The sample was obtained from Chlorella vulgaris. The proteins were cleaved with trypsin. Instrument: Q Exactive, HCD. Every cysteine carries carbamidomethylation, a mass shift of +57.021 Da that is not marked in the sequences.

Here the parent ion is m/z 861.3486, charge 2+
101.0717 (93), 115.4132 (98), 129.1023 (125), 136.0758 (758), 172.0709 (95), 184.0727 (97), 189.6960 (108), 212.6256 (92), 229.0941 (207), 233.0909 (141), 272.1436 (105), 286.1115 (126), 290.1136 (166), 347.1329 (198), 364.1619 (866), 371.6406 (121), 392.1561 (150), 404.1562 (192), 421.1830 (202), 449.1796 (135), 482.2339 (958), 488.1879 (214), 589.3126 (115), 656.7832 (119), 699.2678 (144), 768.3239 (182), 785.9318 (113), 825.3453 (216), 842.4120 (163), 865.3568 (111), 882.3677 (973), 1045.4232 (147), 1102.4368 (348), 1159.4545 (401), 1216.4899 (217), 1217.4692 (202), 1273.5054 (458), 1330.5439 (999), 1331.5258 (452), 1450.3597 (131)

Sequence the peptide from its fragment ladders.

Precursor m/z = 861.3486, charge = 2+, neutral mass = 1720.683 Da.

Reading from the C-terminal end, the y series starts at water plus a proton (19.018):
y? 482.2339: +463.2161 = a gap (residues unknown)
y? 768.3239: +286.0900 = a gap (residues unknown)
y? 825.3453: +57.0214 = G
y? 882.3677: +57.0224 = G
y? 1045.4232: +163.0555 = Y
y? 1102.4368: +57.0136 = G
y? 1159.4545: +57.0177 = G
y? 1216.4899: +57.0354 = G
y? 1273.5054: +57.0155 = G
y? 1330.5439: +57.0385 = G
Spacing between the final y ion and MH+: 391.15 = a gap (residues unknown)

Reading the b ions from the N-terminus, with a proton (1.007) as the start:
b? 172.0709: +171.0636 = a gap, perhaps G + N
b? 229.0941: +57.0232 = G
b? 392.1561: +163.0620 = Y
b? 449.1796: +57.0235 = G

These steps get as far as [171.0636 Da]GYGGGGGYGG[286.0900 Da][463.2161 Da], leaving the gaps open.

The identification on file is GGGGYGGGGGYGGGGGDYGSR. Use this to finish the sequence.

171.0636: GGG, 171.064 by calculation
286.0900: GGGD, 286.091 by calculation
463.2161: YGSR, 463.218 by calculation
Total: 1720.683 Da calculated, 1720.683 Da from the precursor.

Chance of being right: 99%
What each peak is: 136.0758 imm. Y, 172.0709 b3, 229.0941 b4, 364.1619 a5, 392.1561 b5, 421.1830 a6, 449.1796 b6, 482.2339 y4, 488.1879 b7-H2O, 768.3239 y8, 825.3453 y9, 865.3568 y10-NH3, 882.3677 y10, 1045.4232 y11, 1102.4368 y12, 1159.4545 y13, 1216.4899 y14, 1273.5054 y15, 1330.5439 y16